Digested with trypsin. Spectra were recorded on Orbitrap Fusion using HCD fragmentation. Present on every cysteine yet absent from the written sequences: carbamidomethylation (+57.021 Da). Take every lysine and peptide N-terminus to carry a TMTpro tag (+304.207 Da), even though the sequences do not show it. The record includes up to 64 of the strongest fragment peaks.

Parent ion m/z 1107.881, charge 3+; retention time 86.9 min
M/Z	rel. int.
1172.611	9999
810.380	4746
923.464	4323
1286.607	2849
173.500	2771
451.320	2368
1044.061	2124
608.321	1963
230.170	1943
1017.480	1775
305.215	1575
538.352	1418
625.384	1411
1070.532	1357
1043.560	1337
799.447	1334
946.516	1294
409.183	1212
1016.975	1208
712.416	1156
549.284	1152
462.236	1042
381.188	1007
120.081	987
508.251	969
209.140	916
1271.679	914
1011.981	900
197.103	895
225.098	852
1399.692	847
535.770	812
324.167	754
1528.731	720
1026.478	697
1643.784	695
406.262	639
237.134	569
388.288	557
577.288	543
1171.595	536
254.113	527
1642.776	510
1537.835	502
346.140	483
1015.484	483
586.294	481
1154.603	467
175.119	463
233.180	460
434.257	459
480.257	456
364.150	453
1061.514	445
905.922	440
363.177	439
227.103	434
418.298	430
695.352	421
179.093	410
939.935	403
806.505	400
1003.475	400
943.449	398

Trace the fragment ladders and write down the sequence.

Given a precursor m/z of 1107.881 and a charge of 3+, the neutral mass equals 3320.621 Da.

y ions in order from the C-terminus, measured from water plus a proton (19.018):
y1 451.320: +432.302 = K(+304.21)
y2 538.352: +87.032 = S
y3 625.384: +87.032 = S
y4 712.416: +87.032 = S
y5 799.447: +87.031 = S
y6 946.516: +147.069 = F
y8 1172.611: +226.095 = a gap consistent with E + P
y9 1271.679: +99.068 = V
Whole peptide (MH+) minus the last y ion: 2049.95 = a gap (residues unknown)

The b series goes from the N-terminus, and its starting value is a proton (1.007):
b1 406.262: +405.255 = T with the terminal +304.21
b3 608.321: +202.059 = a gap consistent with A + M, or D + S
b4 695.352: +87.031 = S
b5 810.380: +115.028 = D
b6 923.464: +113.084 = L/I
b7 1070.532: +147.068 = F
b9 1286.607: +216.075 = a gap consistent with D + T, or E + S
b10 1399.692: +113.085 = L/I
b11 1528.731: +129.039 = E
b12 1642.776: +114.045 = N

Across the two ladders, b 1642.776 to the complement of y 1271.679: 408.18 = a gap (residues unknown)

Reading, N- to C-terminus: T(202.059 Da)SDLF(216.075 Da)LEN(408.18 Da)V(226.095 Da)FSSSSK (unresolved stretches are given as masses). Leu and Ile weigh the same, so both are written L.

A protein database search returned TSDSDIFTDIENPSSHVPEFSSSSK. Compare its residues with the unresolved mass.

Gap 202.059 -> SD (202.059)
Gap 216.075 -> TD (216.075)
Gap 408.18 -> PSSH (408.176)
Gap 226.095 -> PE (226.095)
The whole peptide comes to 3320.618 Da, against 3320.621 measured.

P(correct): 0.99
Peak identities: 120.081 = imm F, 197.103 = int. SH-CO, 209.140 = int. HV-CO, 225.098 = int. SH, 227.103 = int. PE, 237.134 = int. HV, 305.215 = tag ion, 324.167 = int. SHV, 346.140 = int. FTD-H2O, 364.150 = int. FTD, 406.262 = b1, 409.183 = int. PSSH, 451.320 = y1, 508.251 = int. PSSHV, 538.352 = y2, 608.321 = b3, 625.384 = y3, 695.352 = b4, 712.416 = y4, 799.447 = y5, 810.380 = b5, 923.464 = b6, 946.516 = y6, 1016.975 = b16-H2O++, 1017.480 = b16-H2O++ isotope, 1070.532 = b7, 1154.603 = y8-H2O, 1172.611 = y8, 1271.679 = y9, 1286.607 = b9, 1399.692 = b10, 1528.731 = b11, 1642.776 = b12, 1643.784 = b12 isotope